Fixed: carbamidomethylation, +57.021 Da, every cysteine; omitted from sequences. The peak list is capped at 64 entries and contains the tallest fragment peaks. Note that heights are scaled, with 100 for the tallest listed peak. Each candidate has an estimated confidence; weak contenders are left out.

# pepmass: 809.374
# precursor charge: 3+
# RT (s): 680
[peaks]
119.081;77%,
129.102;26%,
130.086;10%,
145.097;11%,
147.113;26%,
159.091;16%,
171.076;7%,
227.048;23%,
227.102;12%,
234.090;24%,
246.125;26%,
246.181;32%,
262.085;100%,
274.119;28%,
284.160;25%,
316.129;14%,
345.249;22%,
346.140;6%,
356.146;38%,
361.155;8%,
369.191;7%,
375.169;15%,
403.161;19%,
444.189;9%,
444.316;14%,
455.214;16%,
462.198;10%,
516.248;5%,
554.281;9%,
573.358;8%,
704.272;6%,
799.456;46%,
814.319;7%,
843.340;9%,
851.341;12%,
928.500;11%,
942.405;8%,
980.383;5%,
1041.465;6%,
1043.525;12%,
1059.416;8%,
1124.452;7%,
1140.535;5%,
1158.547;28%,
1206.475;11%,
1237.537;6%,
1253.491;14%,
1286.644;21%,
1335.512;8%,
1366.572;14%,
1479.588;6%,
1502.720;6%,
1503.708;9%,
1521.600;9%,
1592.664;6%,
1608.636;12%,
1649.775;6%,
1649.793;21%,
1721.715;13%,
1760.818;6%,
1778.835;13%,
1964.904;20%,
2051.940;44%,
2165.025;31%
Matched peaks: 129.102 [y1-H2O+] | 130.086 [y1-NH3+] | 147.113 [y1+] | 159.091 [W immonium] | 227.102 [int EP] | 234.090 [a2+] | 246.125 [int CL-CO] | 246.181 [y2+] | 262.085 [b2+] | 274.119 [int CL] | 316.129 [int WE] | 345.249 [y3+] | 356.146 [int EPE] | 361.155 [int CLS] | 375.169 [b3+] | 403.161 [int SWE] | 444.189 [b4-H2O+] | 444.316 [y4+] | 455.214 [int PEEV] | 462.198 [b4+] | 554.281 [int PEEVV] | 573.358 [y5+] | 799.456 [y7+] | 928.500 [y8+] | 1043.525 [y9+] | 1140.535 [y10-H2O+] | 1158.547 [y10+] | 1286.644 [y11+] | 1366.572 [b11-NH3+] | 1502.720 [y13+] | 1649.793 [y14+] | 1760.818 [y15-H2O+] | 1778.835 [y15+] | 1964.904 [y16+] | 2051.940 [y17+] | 2165.025 [y18+]
Matches:
  TCLSWEFSEKDDEPEEVVVK | secure
Elemental formula: C106H160N24O39S | Theoretical neutral mass: 2425.0995 Da | Backbone bonds with an ion: 16 of 19 | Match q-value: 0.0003 | Measured neutral mass: 2425.100 Da | Order taken from the database: T1-C2, S8-E9, P14-E15

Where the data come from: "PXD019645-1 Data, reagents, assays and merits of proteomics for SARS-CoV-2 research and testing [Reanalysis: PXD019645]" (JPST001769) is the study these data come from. Proteolysis was carried out with trypsin. The instrument in this experiment was Orbitrap Fusion Lumos.